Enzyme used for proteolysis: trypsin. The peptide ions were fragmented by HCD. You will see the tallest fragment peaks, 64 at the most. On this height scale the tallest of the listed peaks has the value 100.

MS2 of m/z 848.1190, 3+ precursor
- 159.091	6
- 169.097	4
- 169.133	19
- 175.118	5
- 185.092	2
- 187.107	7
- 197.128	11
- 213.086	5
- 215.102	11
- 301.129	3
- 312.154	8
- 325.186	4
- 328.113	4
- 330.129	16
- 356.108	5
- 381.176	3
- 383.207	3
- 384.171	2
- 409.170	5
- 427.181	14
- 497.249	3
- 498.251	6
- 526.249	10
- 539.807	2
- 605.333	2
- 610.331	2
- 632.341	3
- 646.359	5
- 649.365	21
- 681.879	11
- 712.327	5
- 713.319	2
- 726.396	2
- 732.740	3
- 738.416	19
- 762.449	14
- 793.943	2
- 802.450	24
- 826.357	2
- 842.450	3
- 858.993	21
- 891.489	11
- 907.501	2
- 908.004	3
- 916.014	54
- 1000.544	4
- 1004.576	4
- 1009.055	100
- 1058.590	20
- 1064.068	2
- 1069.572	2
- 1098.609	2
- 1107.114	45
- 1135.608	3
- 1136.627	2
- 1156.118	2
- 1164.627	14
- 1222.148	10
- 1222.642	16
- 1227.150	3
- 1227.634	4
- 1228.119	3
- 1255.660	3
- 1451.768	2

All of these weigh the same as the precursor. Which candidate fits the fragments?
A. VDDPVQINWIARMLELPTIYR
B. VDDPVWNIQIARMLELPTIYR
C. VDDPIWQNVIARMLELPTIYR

Answer: B

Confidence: almost certain
Labelled peaks: 1009.06 [y16++], 916.01 [y15++], 1107.11 [y18++], 802.45 [y13++], 858.99 [y14++], 649.37 [y5], 1058.59 [y17++], 738.42 [y12++], 169.13 [internal-PV-CO], 1222.64 [y20++ isotope], 330.13 [b3], 1164.63 [y19++], 427.18 [b4], 762.45 [y6], 215.10 [b2], 197.13 [internal-PV], 891.49 [y7], 681.88 [y11++], 1222.15 [y20++], 526.25 [b5], 312.15 [internal-DPV], 187.11 [a2], 498.25 [a5], 159.09 [imm(W)], 175.12 [y1], 646.36 [y10++], 712.33 [b6], 213.09 [internal-DP], 409.17 [b4-H2O], 328.11 [internal-DDP], 1004.58 [y8], 325.19 [y5++], 1000.54 [y16-NH3++], 1135.61 [y9], 497.25 [internal-PVWN], 632.34 [y5-NH3], 842.45 [precursor-NH3+++], 383.21 [internal-PVW], 908.00 [y15-NH3++ isotope], 301.13 [internal-WN], 185.09 [internal-DP-CO], 793.94 [y13-NH3++], 610.33 [internal-PVWNI], 1098.61 [y18-NH3++], 907.50 [y15-NH3++], 1156.12 [y19-NH3++]